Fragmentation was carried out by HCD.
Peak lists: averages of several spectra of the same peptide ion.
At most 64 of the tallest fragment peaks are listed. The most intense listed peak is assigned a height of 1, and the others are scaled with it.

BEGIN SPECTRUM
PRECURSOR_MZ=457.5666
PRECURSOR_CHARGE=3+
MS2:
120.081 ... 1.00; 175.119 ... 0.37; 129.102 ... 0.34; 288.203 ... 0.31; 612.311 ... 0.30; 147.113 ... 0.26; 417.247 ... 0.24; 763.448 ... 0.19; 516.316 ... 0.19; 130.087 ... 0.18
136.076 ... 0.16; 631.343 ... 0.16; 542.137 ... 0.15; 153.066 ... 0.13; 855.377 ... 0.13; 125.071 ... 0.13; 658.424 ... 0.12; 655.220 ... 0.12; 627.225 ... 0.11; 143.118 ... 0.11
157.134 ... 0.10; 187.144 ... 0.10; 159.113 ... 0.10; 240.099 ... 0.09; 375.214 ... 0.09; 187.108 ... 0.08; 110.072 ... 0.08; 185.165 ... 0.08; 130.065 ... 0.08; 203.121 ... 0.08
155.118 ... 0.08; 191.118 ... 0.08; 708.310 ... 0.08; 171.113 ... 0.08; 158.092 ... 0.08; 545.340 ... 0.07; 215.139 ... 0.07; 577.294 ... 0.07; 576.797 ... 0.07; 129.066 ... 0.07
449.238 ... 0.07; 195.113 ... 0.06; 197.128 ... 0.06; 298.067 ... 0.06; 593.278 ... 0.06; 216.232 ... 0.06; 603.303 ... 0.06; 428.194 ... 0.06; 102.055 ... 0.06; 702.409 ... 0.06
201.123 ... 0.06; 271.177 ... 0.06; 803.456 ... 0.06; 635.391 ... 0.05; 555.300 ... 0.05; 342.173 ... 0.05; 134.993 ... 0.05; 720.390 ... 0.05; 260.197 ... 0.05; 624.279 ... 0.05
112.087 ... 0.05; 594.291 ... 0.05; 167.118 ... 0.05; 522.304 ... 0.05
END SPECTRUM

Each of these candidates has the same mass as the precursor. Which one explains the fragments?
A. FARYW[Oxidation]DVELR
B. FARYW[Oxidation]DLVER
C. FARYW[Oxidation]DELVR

Which one? A, FARYW[Oxidation]DVELR. Matched b and y ions stand at 10 for A, 8 for B and 8 for C.

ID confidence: very strong, 99%
Fragment ions:
175.119	y1
288.203	y2
417.247	y3
516.316	y4
631.343	y5
576.797	y8 2+
612.311	y9 2+
375.214	b3
855.377	b6
428.194	b6 2+
158.092	y1-NH3
271.177	y2-NH3
603.303	y9-H2O 2+
191.118	a2
593.278	internal-ARYW[Oxidation]
102.055	imm E
112.087	imm R-NH3
120.081	imm F
136.076	imm Y
577.294	y8 2+ M+1
594.291	internal-ARYW[Oxidation] M+1